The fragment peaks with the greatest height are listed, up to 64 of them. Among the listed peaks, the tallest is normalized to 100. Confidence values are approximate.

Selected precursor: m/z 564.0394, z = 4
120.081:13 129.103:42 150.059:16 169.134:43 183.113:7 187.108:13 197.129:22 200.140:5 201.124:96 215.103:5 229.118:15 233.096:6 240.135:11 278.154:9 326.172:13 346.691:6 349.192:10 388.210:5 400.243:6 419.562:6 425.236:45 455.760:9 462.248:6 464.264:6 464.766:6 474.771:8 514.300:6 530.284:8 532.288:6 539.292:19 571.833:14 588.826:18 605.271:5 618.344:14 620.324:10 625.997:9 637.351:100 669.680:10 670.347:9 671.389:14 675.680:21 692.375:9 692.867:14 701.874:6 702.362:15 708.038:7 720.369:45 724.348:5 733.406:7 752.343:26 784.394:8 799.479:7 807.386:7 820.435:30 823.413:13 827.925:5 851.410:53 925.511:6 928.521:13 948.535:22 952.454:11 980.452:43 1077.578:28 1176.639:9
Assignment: DLFRSTMEPVEKSLRDAKM (confidence 0.99)
Elemental formula: C96H161N27O31S2 | Theoretical neutral mass: 2252.1293 Da | Error: -0.4 ppm | Matched intensity: 73% | Bonds covered: 14 of 18 | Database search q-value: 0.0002 | Measured neutral mass: 2252.128 Da | Order not shown by the fragments: D1-L2, F3-R4, S5-T6, R15-D16
Annotation:
120.081 13 imm. F
129.103 42 ?
150.059 16 y1
169.134 43 int. PV-CO
183.113 7 ?
187.108 13 ?
197.129 22 int. PV
200.140 5 int. AK
201.124 96 a2
215.103 5 ?
229.118 15 b2
233.096 6 int. TM
240.135 11 ?
278.154 9 y2
326.172 13 int. EPV
346.691 6 ?
349.192 10 y3
388.210 5 ?
400.243 6 ?
419.562 6 ?
425.236 45 y11(3+)
455.760 9 ?
462.248 6 ?
464.264 6 ?
464.766 6 ?
474.771 8 y8(2+)
514.300 6 ?
530.284 8 y9-H2O(2+)
532.288 6 b4
539.292 19 y9(2+)
571.833 14 ?
588.826 18 y10(2+)
605.271 5 ?
618.344 14 ?
620.324 10 y5
625.997 9 ?
637.351 100 y11(2+)
669.680 10 ?
670.347 9 ?
671.389 14 ?
675.680 21 y17(3+)
692.375 9 a6
692.867 14 y12-H2O(2+)
701.874 6 y12(2+)
702.362 15 b6-H2O
708.038 7 ?
720.369 45 b6
724.348 5 ?
733.406 7 y6
752.343 26 ?
784.394 8 ?
799.479 7 ?
807.386 7 ?
820.435 30 y7
823.413 13 a7
827.925 5 ?
851.410 53 b7
925.511 6 ?
928.521 13 ?
948.535 22 y8
952.454 11 a8
980.452 43 b8
1077.578 28 y9
1176.639 9 y10

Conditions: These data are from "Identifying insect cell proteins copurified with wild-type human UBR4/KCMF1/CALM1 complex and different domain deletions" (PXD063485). The specimen is from Trichoplusia ni. Sample details: strain: High Five cells; material: purified recombinant human UBR4/KCMF1/CALM1 complex with copurified insect proteins; extract: HisTrap affinity and size-exclusion purification. Cleavage enzyme: Asp-N. Peptides were fragmented with HCD and the spectra were recorded on Orbitrap Exploris 480.